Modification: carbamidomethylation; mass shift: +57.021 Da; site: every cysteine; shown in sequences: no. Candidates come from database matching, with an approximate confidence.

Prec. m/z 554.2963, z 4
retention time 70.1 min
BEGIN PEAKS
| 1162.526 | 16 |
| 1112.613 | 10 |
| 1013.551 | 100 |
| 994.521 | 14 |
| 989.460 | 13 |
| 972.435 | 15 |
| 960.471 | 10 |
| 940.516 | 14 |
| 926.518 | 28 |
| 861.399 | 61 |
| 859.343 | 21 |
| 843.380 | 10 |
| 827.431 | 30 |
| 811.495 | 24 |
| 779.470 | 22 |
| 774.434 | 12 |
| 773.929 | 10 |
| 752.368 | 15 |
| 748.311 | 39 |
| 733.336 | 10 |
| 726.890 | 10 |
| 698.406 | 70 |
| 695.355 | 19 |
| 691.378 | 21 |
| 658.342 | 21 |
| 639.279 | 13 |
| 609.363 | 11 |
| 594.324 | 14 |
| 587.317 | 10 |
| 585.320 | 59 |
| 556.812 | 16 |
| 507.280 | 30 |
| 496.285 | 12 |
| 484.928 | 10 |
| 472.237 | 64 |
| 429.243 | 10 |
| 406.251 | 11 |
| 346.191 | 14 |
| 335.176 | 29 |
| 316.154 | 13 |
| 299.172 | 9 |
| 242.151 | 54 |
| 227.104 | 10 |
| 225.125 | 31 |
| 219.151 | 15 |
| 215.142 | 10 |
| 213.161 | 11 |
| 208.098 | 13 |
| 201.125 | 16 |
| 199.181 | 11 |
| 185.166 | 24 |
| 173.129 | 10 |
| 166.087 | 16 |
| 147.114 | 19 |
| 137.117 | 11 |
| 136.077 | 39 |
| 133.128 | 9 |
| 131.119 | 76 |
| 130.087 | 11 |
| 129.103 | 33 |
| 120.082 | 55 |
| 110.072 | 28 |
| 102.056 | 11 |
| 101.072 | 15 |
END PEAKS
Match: LQGASSKDSDLVSDILIHGMK
Confidence in the match: 99%
Intensity explained: 52%
Bonds covered: 12 of 20
Source protein: DIS3-like exonuclease 1 (DIS3L, Q8TF46)
Taxon: Homo sapiens
Measured neutral mass: 2213.156 Da
Residues whose order the peaks leave open: L1-Q2, A4-D10, G19-M20
Fragment ions:
  101.07 imm(Q)
  110.07 imm(H)
  129.10 y1-18
  130.09 y1-17
  147.11 y1
  185.17 int(LV-28)
  213.16 int(LV)
  225.13 b2-17
  242.15 b2
  299.17 b3
  316.15 int(SDL)
  335.18 y3
  406.25 y7^2
  472.24 y4
  507.28 y9^2
  556.81 y10^2
  585.32 y5
  658.34 y19^3
  698.41 y6
  811.50 y7
  827.43 y15-17^2
  926.52 y8
  972.44 b10-17
  989.46 b10
  1013.55 y9
  1112.61 y10

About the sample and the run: Sample from Homo sapiens. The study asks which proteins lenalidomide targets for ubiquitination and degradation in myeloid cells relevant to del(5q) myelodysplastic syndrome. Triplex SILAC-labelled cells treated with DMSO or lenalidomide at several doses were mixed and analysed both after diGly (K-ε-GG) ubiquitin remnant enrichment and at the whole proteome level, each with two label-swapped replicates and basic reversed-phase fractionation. Experimental condition: extract: whole proteome; method: triplex SILAC (light/medium/heavy), basic reversed-phase fractionation, Q Exactive; silac mix: light DMSO, medium lenalidomide 1 uM, heavy lenalidomide 10 uM; fraction: 15. For digestion, trypsin was used. Precursors were fragmented using HCD.